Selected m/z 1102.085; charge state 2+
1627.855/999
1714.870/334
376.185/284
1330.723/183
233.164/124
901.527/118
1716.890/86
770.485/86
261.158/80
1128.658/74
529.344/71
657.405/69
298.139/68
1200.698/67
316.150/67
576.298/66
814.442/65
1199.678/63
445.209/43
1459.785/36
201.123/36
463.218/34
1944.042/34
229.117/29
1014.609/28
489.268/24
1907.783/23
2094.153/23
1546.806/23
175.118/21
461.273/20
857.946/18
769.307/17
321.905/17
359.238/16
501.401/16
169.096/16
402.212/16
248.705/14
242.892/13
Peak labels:
| m/z | ion |
|---|---|
| 175.118 | y1 |
| 359.238 | y3 |
| 529.344 | y5 |
| 657.405 | y6 |
| 770.485 | y7 |
| 901.527 | y8 |
| 1014.609 | y9 |
| 1128.658 | y10 |
| 1199.678 | y11 |
| 1330.723 | y12 |
| 1459.785 | y13 |
| 1627.855 | y15 |
| 814.442 | y15²⁺ |
| 1714.870 | y16 |
| 857.946 | y16²⁺ |
| 261.158 | b2 |
| 376.185 | b3 |
| 489.268 | b4 |
| 576.298 | b5 |
| 233.164 | a2 |
| 461.273 | a4 |
| 169.096 | int PA |
| 201.123 | int IS |
| 229.117 | int ID |
| 298.139 | int PAE |
| 316.150 | int DIS |
Candidate peptides:
1. FIDISPAEMANLMLQGLLAR 99%
Chemical formula: C98H163N25O28S2; Theoretical neutral mass: 2202.1541 Da; Matched intensity: 88%; Cleavages seen: 15 of 19; Source protein: Chromatin-remodeling ATPase INO80 (INO80, Q9ULG1); Protein positions: 893-912

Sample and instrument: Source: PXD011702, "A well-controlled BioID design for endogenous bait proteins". Sample source (organism): Homo sapiens. The study develops a BioID proximity-labelling design for endogenous p53 in which a T2A-BirA* module is knocked into the TP53 locus and a base editor converts T2A cleavage into a p53-BirA* fusion, giving isogenic control and bait populations. Endogenous-design samples are compared with forced overexpression of p53-BirA* and parental controls by label-free quantification after doxorubicin treatment, in biological triplicate. The digest was prepared with trypsin. Instrument for these spectra: Q Exactive. Multiply charged fragments may be listed at their singly charged m/z, since the data were charge-deconvoluted.